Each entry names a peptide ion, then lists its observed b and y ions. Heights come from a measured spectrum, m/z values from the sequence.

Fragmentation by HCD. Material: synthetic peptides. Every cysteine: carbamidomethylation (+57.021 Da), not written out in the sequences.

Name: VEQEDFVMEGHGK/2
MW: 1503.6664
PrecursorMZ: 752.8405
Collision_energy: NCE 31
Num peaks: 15
147.113 8 y1
204.134 15 y2
229.118 82 b2
341.193 14 y3
357.177 42 b3
398.215 48 y4
527.257 40 y5
638.785 10 y11++
658.298 100 y6
703.306 11 y12++
757.366 60 y7
904.435 42 y8
1019.461 65 y9
1148.504 79 y10
1276.563 21 y11

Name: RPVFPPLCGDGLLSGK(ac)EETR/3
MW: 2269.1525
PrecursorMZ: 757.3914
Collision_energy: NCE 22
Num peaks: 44
175.119 4 y1
276.167 7 y2
299.179 5 b5++
347.705 5 b6++
352.682 1 y5++
353.230 4 b3
381.193 1 y6++
404.247 1 b7++
405.209 4 y3
424.709 11 y7++
481.251 24 y8++
484.263 7 b8++
500.298 20 b4
512.773 2 b9++
534.252 12 y4
537.793 2 y9++
566.304 3 y10++
570.287 9 b10++
597.351 1 b5
598.798 49 b11++
652.328 3 y12++
655.340 76 b12++
704.357 10 y5
711.882 76 b13++
732.343 8 y13++
755.398 41 b14++
761.379 56 y6
783.909 4 b15++
807.488 15 b7
848.411 100 y7
868.961 8 b16++
885.938 14 y16++
933.483 2 b17++
961.495 64 y8
967.518 5 b8
998.004 4 b18++
1074.579 2 y9
1131.600 6 y10
1139.567 4 b10
1196.588 17 b11
1246.627 1 y11
1303.649 5 y12
1309.672 19 b12
1422.756 4 b13

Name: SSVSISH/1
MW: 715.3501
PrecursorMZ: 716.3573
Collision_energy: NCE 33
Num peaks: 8
156.077 65 y1
175.071 8 b2
243.109 100 y2
274.140 10 b3
356.193 15 y3
361.172 28 b4
443.225 21 y4
542.293 5 y5

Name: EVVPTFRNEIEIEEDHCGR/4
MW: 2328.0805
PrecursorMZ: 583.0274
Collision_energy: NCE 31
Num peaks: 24
175.119 2 y1
229.118 27 b2
232.140 4 y2
265.119 12 y4++
322.632 7 y5++
328.187 2 b3
387.153 4 y6++
392.171 11 y3
451.675 8 y7++
508.217 13 y8++
529.230 18 y4
572.738 10 y9++
601.941 10 y14+++
629.280 3 y10++
635.623 22 y15+++
644.257 13 y5
667.974 100 y16+++
700.997 14 y17+++
773.299 18 y6
902.342 21 y7
952.931 7 y15++
1001.458 3 y16++
1015.426 8 y8
1144.469 5 y9

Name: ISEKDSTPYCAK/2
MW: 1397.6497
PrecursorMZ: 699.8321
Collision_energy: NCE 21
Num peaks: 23
147.113 7 y1
201.123 7 b2
218.150 15 y2
330.166 7 b3
378.181 16 y3
458.261 25 b4
535.253 46 y9++
541.244 4 y4
573.288 40 b5
591.261 5 b10++
599.774 95 y10++
638.297 76 y5
643.290 100 y11++
660.320 17 b6
739.344 22 y6
761.368 41 b7
826.376 50 y7
941.403 88 y8
1021.484 6 b9
1069.498 17 y9
1181.514 8 b10
1198.541 7 y10
1252.551 15 b11